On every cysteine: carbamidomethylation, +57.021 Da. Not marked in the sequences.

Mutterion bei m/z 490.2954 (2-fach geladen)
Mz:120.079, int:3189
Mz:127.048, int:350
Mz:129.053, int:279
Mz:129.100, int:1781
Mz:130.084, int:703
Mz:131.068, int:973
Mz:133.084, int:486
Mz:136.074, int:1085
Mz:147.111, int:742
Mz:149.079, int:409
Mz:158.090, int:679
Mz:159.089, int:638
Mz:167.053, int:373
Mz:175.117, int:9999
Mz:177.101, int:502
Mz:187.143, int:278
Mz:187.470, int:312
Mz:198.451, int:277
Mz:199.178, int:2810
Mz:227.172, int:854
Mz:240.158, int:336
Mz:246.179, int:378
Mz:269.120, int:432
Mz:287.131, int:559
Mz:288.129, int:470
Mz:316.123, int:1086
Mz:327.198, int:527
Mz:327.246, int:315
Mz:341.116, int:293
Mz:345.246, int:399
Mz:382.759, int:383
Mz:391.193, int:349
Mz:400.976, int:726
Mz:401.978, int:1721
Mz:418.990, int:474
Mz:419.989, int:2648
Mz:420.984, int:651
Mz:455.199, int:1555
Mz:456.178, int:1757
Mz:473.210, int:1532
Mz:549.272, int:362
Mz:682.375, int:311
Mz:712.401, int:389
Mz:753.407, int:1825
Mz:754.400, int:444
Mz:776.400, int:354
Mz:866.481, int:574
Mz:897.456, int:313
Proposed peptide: LLASYSVVK (confident)
Elemental formula: C46H78N10O13; Calculated monoisotopic mass: 978.5750 Da; Precursor error: +1.3 ppm; Backbone bonds with an ion: 6 of 8; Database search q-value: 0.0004; Order not fixed by the main ion series: S4-S6
Assigned peaks:
- 199.178: a_2
- 753.407: y_7
- 129.100: y_1-H2O
- 136.074: immonium Y
- 227.172: b_2
- 147.111: y_1
- 130.084: y_1-NH3
- 866.481: y_8
- 345.246: y_3
- 246.179: y_2
- 682.375: y_6

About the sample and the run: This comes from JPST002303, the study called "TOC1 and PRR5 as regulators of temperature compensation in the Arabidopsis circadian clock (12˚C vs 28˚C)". The origin of the sample is Arabidopsis thaliana. Digestion protease: trypsin. For these measurements the instrument was Orbitrap Exploris 480 and fragmentation was done by HCD.